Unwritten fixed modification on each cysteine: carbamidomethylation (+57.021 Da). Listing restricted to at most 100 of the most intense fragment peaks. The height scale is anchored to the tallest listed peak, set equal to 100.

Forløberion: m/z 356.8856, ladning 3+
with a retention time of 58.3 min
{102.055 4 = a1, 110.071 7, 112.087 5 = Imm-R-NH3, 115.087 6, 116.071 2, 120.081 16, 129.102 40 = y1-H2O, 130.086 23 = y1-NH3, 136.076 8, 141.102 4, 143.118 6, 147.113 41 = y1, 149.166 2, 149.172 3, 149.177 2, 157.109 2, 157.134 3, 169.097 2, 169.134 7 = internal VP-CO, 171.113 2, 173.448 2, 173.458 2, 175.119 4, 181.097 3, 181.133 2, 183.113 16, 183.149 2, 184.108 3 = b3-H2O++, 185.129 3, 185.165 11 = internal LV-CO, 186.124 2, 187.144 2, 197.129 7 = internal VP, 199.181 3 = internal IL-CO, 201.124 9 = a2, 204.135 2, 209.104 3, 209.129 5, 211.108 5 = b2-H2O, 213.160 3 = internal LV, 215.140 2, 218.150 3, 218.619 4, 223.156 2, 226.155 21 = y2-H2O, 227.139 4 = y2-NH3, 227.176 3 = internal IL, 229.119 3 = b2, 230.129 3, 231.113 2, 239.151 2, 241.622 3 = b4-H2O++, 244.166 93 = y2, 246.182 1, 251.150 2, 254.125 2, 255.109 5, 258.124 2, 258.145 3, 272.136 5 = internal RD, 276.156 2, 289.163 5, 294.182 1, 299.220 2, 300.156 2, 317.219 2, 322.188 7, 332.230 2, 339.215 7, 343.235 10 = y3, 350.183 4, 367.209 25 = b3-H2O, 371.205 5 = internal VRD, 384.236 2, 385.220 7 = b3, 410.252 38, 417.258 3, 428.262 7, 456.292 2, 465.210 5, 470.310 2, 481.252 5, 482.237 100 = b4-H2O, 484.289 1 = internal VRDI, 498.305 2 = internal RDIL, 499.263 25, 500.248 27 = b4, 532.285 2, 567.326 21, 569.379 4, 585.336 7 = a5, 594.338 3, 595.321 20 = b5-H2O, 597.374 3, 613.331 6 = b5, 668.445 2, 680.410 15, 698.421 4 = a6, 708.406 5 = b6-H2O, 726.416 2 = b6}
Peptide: EVRDILVPK
Est. probability: 99%
Also possible: none found
Precursor error: +1.0 ppm; Matched intensity: 62%; Bonds covered: 7 of 8; Stretches of unproven order: E1-V2

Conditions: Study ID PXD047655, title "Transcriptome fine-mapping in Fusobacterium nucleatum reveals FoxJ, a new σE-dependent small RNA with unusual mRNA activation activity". The sample was obtained from Fusobacterium nucleatum subsp. nucleatum ATCC 23726. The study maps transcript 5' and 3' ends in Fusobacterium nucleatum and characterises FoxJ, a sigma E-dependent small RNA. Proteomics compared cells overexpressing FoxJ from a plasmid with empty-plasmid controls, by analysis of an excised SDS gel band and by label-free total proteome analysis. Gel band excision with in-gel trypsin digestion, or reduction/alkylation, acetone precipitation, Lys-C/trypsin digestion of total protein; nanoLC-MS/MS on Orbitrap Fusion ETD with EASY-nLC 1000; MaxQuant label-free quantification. The sample: strain: ATCC 23726; material: cells; genome: NZ_CP028109.1. The protease here was trypsin. The peptide ions were fragmented by HCD; the mass spectrometer was Orbitrap Fusion.